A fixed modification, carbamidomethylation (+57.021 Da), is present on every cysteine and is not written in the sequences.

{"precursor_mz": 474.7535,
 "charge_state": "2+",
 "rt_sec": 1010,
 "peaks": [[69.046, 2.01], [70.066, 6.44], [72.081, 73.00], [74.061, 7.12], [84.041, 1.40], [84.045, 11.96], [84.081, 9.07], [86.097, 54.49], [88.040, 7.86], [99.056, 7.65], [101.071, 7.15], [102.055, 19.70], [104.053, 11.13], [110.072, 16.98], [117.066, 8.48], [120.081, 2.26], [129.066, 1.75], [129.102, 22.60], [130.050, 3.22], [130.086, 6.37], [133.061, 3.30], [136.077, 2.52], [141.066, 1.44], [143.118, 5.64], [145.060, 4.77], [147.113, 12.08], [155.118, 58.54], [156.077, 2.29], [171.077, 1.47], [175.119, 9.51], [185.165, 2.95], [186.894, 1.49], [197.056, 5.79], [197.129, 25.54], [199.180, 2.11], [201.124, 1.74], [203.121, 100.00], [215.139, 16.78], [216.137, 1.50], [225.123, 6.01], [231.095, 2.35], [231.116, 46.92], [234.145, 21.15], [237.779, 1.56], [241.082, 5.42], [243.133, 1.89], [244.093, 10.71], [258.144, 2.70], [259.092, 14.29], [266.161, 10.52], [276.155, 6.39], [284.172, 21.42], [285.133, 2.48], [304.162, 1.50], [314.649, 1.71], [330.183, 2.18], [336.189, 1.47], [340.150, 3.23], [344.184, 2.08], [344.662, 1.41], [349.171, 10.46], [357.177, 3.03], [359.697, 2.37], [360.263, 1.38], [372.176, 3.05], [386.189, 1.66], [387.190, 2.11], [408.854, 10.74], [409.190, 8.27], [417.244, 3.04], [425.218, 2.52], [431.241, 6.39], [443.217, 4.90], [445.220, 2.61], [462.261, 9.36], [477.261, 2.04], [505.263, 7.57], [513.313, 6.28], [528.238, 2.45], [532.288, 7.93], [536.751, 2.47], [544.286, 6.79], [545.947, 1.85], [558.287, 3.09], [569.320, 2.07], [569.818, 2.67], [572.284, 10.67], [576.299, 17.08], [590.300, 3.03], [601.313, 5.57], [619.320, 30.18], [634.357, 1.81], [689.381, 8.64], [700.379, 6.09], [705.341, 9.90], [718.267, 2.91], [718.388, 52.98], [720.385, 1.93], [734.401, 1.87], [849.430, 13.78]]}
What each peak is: 72.081 is Imm-V | 74.061 is Imm-T | 84.081 is Imm-K-NH3 | 104.053 is Imm-M | 110.072 is Imm-H | 120.081 is Imm-F | 129.102 is y1-H2O | 130.086 is y1-NH3 | 147.113 is y1 | 203.121 is a2 | 231.116 is b2 | 266.161 is y2-H2O | 284.172 is y2 | 285.133 is internal FH | 330.183 is b3 | 359.697 is y6++ | 425.218 is y7++ | 431.241 is y3 | 532.288 is y4 | 601.313 is y5-H2O | 619.320 is y5 | 700.379 is y6-H2O | 718.388 is y6 | 849.430 is y7
Candidate: VMVSTFHK [very strong, 99%]
Mods: none | Calculated mass: 947.4899 Da | Matched intensity: 48% | Protein: Protein S100-A4 (S100A4, P26447) | Organism: Homo sapiens | Precursor neutral mass: 947.492 Da | Stretches of unproven order: none

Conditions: Species: Homo sapiens. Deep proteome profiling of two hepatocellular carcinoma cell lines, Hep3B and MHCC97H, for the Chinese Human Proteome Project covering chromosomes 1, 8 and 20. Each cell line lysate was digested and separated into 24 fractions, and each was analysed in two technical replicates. Frag. method: HCD.